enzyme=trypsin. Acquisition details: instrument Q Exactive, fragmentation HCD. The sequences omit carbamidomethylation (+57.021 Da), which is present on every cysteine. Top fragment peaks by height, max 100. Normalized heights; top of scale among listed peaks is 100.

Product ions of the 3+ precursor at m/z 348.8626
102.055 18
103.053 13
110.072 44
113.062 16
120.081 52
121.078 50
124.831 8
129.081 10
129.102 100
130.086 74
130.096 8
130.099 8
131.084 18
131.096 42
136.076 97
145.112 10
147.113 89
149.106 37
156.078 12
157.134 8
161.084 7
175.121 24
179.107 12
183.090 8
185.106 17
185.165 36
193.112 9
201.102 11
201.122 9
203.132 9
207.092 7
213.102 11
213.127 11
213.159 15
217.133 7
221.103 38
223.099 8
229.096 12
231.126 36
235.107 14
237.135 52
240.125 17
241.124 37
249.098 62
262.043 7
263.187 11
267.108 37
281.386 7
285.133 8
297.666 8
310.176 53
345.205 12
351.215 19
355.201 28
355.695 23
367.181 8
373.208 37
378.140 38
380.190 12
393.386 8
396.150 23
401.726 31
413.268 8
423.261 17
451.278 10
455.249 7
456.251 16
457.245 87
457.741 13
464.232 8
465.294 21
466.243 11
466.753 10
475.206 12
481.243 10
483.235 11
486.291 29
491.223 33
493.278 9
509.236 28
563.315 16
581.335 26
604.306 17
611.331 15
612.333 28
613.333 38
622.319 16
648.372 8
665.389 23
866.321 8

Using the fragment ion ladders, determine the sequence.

Precursor neutral mass is 1043.566 Da (m/z 348.8626, charge state 3+).

y series from the C-terminal end, starting value H2O + H+ (19.018):
y1 147.113: +128.095 = K
y2 310.176: +163.063 = Y
y3 423.261: +113.085 = L/I
y5 665.389: +242.128 = a gap that fits E + L/I, or K + N (order open)
From: last y ion; to: whole peptide (MH+); difference: 379.18 = residues left unassigned

The b series goes from the N-terminus, and its starting value is a proton (1.007):
b? 380.190: +379.183 = residues left unassigned
b? 509.236: +129.046 = E
b? 622.319: +113.083 = L/I
Gap between the last b ion and the whole peptide (MH+, less water): 404.24 = residues left unassigned

Putting the steps together: [gap 379.183]ELLYK. This is not a full sequence. Each L may be isoleucine.

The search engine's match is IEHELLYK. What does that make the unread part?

IEH accounts for the 379.183 gap (calc. 379.186).
Whole peptide: calculated 1043.565 Da, measured 1043.566.

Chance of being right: 99%
Fragment annotation: imm(E) 102.055, imm(H) 110.072, y1-18 129.102, y1-17 130.086, imm(Y) 136.076, y1 147.113, y2 310.176, int. EHE-18 378.140, b3 380.190, int. EHE 396.150, y6^2 401.726, y3 423.261, y7-18^2 457.245, y7^2 466.243, a4 481.243, b4-18 491.223, int. HELL 493.278, b4 509.236, b5-18 604.306, b5 622.319, y5 665.389